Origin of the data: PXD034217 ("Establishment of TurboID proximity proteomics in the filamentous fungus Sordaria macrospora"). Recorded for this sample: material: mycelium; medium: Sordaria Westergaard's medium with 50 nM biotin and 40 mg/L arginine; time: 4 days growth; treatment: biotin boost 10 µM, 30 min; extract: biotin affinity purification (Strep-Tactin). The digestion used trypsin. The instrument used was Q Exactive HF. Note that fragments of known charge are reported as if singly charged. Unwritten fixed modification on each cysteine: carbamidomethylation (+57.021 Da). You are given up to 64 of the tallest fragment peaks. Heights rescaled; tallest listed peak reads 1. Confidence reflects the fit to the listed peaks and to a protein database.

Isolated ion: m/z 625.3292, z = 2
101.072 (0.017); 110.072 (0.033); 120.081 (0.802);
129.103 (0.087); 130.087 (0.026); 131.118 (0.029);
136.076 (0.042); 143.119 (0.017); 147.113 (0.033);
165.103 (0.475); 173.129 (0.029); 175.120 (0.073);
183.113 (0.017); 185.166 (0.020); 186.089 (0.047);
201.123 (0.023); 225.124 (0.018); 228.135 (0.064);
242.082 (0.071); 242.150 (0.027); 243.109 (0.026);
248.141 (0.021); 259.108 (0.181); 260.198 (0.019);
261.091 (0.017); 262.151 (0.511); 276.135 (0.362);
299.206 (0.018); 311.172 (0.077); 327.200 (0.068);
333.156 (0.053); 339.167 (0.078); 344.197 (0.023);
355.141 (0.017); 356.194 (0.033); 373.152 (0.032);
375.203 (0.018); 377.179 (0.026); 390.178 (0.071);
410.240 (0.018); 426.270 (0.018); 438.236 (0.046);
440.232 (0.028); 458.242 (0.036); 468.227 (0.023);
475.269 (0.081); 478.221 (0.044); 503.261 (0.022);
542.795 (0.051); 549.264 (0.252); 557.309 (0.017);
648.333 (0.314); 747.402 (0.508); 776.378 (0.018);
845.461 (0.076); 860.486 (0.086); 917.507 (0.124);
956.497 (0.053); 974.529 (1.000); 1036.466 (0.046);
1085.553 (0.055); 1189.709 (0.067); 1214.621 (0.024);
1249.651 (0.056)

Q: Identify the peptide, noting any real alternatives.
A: FQGGIVVATDSR, probability 0.99

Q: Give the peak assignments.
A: 175.120: y1 | 262.151: y2 | 377.179: y3 | 549.264: y5 | 648.333: y6 | 747.402: y7 | 860.486: y8 | 917.507: y9 | 974.529: y10 | 276.135: b2 | 333.156: b3 | 390.178: b4 | 503.261: b5 | 1085.553: y11-NH3 | 542.795: y11-H2O 2+ | 259.108: b2-NH3 | 373.152: b4-NH3 | 248.141: a2 | 475.269: a5 | 1249.651: prec | 186.089: internal QG | 228.135: internal GGI | 243.109: internal QGG | 356.194: internal QGGI | 101.072: immonium Q | 120.081: immonium F